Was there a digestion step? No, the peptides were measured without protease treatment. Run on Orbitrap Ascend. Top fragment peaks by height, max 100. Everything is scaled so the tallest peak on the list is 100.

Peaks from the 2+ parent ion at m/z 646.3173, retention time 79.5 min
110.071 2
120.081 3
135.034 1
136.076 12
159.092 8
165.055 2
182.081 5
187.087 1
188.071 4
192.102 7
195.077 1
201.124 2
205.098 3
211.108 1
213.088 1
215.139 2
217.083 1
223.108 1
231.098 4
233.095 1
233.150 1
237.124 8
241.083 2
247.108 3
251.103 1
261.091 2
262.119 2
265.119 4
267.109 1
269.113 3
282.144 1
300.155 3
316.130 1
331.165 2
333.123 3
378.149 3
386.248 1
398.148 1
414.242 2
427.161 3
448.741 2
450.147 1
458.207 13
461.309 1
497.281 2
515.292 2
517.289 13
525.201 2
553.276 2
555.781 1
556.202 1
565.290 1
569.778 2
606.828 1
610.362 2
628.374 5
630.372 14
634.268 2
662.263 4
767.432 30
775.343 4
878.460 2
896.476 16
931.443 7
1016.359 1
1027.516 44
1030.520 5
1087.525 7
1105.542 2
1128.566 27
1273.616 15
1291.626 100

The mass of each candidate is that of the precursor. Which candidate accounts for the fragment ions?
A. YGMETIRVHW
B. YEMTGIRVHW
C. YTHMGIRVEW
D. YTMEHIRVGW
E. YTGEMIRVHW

Answer: D, YTMEHIRVGW.

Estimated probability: 99%
Identified fragments: 205.10 y1, 262.12 y2, 517.29 y4, 630.37 y5, 767.43 y6, 896.48 y7, 448.74 y7²⁺, 1027.52 y8, 1128.57 y9, 265.12 b2, 525.20 b4, 662.26 b5, 775.34 b6, 931.44 b7, 1030.52 b8, 187.09 y1-H2O, 878.46 y7-H2O, 555.78 y9-H2O²⁺, 247.11 b2-H2O, 378.15 b3-H2O, 237.12 a2, 634.27 a5, 1291.63 p, 233.10 int(TM), 261.09 int(ME), 267.11 int(EH), 398.15 int(MEH), 110.07 imm. H, 136.08 imm. Y, 159.09 imm. W